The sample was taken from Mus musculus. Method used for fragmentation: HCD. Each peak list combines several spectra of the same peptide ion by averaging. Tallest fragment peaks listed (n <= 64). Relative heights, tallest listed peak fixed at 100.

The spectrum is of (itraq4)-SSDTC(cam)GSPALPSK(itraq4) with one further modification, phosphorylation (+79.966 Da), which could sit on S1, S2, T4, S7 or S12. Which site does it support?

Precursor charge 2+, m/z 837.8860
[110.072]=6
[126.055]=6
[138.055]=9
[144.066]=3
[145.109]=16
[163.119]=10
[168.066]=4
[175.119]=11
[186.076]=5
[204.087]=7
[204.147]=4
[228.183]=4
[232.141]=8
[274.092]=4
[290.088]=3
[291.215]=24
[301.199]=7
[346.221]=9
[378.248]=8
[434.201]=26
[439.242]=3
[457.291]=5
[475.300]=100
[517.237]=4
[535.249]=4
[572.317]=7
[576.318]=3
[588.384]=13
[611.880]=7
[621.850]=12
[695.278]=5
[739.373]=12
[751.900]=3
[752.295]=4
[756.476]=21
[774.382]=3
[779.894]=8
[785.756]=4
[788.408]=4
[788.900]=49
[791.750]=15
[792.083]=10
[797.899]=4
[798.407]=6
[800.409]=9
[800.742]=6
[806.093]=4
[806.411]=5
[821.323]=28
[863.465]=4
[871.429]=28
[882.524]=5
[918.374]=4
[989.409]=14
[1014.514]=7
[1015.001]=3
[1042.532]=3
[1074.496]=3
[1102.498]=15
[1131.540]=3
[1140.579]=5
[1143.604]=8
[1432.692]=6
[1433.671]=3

The modification is located at S7, i.e. (itraq4)-SSDTC(cam)GS(ph)PALPSK(itraq4). Ion evidence (b4 at 535.249, b5 at 695.278 and b6 at 752.295) fits S7, not T4. S7, not S2, is consistent with b3 at 434.201, b5 at 695.278 and b6 at 752.295. It is S7, and not S12, that fits y3 at 475.300, y4 at 588.384 and y6 at 756.476.

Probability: 0.99
Peak labels: whole tag = 145.109 | a1 = 204.147 | b1 = 232.141 | y1 = 291.215 | y2 = 378.248 | b3 = 434.201 | y3-H2O = 457.291 | y3 = 475.300 | b4-H2O = 517.237 | b4 = 535.249 | y4 = 588.384 | b5 = 695.278 | b6 = 752.295 | y6 = 756.476 | p-H3PO4 2+ = 788.900 | b7-H3PO4 = 821.323 | y8-H3PO4 = 882.524 | b8-H3PO4 = 918.374 | b9-H3PO4 = 989.409 | b10-H3PO4 = 1102.498 | y10-H3PO4 = 1143.604